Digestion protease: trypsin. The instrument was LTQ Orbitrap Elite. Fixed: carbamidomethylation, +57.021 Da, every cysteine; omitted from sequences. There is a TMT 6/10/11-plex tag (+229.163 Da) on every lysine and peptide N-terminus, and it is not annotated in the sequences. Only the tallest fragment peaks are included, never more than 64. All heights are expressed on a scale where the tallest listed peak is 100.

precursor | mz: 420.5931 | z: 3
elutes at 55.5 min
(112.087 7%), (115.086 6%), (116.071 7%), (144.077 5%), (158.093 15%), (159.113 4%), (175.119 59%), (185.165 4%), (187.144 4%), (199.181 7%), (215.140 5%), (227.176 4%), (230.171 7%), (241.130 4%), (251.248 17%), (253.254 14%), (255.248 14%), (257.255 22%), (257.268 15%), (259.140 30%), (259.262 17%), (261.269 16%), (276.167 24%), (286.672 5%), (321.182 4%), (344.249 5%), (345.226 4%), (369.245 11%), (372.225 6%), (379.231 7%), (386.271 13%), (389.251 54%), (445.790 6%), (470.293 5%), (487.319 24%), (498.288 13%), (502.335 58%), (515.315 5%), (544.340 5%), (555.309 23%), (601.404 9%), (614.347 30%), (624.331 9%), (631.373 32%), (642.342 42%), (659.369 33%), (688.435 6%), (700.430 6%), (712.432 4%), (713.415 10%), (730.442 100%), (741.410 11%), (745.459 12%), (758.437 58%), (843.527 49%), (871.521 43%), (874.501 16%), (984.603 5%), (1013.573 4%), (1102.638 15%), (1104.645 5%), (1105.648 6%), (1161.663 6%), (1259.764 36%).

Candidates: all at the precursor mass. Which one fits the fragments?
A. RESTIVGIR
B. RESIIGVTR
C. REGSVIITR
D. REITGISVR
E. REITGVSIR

C - REGSVIITR. Ion types: b and y; matched: 6 for A, 7 for B, 15 for C, 5 for D and 5 for E.

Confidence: 0.99
Ion assignments:
mz,ion
730.44,a5
175.12,y1
758.44,b5
502.34,y4
389.25,y3
843.53,a6
871.52,b6
642.34,b4-NH3
1259.76,parent
659.37,b4
631.37,a4
259.14,y2-NH3
276.17,y2
487.32,a2
555.31,b3-NH3
874.50,y8
158.09,y1-NH3
386.27,b1
498.29,b2-NH3
745.46,y7
741.41,b5-NH3
601.40,y5
199.18,internal II-CO
112.09,Imm-R-NH3
230.17,tag ion
688.44,y6
372.23,y3-NH3
215.14,internal IT
984.60,b7
544.34,a3
515.32,b2
286.67,b3++
227.18,internal II
187.14,internal IT-CO
321.18,b4-H2O++